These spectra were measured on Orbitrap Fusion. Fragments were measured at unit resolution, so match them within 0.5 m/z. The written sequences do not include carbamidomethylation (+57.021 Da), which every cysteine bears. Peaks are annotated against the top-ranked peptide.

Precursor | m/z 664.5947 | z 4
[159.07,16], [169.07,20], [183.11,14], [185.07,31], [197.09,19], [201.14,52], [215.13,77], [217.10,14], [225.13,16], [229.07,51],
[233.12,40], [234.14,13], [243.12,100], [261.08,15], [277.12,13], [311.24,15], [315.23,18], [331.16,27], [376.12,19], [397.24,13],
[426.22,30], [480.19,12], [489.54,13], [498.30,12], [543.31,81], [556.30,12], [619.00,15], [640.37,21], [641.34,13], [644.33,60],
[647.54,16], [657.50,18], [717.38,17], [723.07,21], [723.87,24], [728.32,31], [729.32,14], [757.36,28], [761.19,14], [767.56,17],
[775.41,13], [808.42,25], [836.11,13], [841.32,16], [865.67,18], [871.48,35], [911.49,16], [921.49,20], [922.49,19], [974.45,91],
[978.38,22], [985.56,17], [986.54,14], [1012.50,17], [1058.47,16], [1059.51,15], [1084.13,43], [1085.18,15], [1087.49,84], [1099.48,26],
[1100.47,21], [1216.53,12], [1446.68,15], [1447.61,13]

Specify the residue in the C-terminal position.
R, arginine.

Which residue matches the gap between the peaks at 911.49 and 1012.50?
Observed 101.01, residue mass 101.05, matched to threonine (T).

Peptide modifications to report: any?
Yes. What should be reported: a heavy SILAC label on R23.

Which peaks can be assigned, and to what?
159.07  W immonium
185.07  y1
201.14  a2
229.07  b2
376.12  b3
426.22  y3
619.00  y11 2+
640.37  y5
723.87  y13 2+
767.56  y14 2+
836.11  y15 2+
911.49  y8
985.56  b8
1012.50  y9
1058.47  b19 2+
1084.13  y19 2+
1099.48  y10
1100.47  y10 isotope
1446.68  y13
1447.61  y13 isotope

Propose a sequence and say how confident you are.
1) VEFLPVNWHSPLHSTGVDVDLQR(+10.01) | 99%

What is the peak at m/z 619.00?
Assignment for m/z 619.00: y11 2+, i.e. the last 11 residues (HSTGVDVDLQR), charge 2+.

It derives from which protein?
Triacylglycerol hydrolase DDHD2 (DDHD2, O94830), residues 265 to 287.